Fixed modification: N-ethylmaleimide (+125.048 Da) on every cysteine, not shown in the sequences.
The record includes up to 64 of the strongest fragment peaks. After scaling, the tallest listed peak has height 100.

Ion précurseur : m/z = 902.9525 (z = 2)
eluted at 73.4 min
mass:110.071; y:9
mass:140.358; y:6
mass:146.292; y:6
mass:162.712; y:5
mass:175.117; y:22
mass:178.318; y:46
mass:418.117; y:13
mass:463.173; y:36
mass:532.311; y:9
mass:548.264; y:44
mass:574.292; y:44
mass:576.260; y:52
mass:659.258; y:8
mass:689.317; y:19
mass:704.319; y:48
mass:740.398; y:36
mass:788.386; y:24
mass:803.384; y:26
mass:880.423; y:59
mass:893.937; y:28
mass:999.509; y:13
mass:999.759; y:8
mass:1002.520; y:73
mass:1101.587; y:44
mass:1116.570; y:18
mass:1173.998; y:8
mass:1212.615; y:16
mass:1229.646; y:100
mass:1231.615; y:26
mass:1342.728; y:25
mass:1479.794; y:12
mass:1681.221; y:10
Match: CPHIQVTIVDVNADR (confidence 99%)
Elemental formula: C77H125N23O25S; Backbone bonds with an ion: 9 of 14; Neutral mass: 1803.890 Da
Identified fragments: 110.071 is immonium H, 175.117 is y1, 463.173 is b3, 548.264 is a4, 574.292 is y5, 576.260 is b4, 689.317 is y6, 704.319 is b5, 740.398 is y13^2+, 788.386 is y7, 803.384 is b6, 893.937 is prec-18^2+, 999.509 is b8-18, 1002.520 is y9, 1101.587 is y10, 1116.570 is b9, 1212.615 is y11-17, 1229.646 is y11, 1231.615 is b10, 1342.728 is y12, 1479.794 is y13

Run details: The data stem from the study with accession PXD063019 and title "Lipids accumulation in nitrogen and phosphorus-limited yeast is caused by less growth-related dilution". Species listed for the study: Yarrowia lipolytica and Rhodotorula toruloides. Sample details: strain: IFO0880; material: cells; method: label-free data-dependent acquisition, Orbitrap Fusion Lumos. Digestion was done with trypsin. Fragmentation = HCD.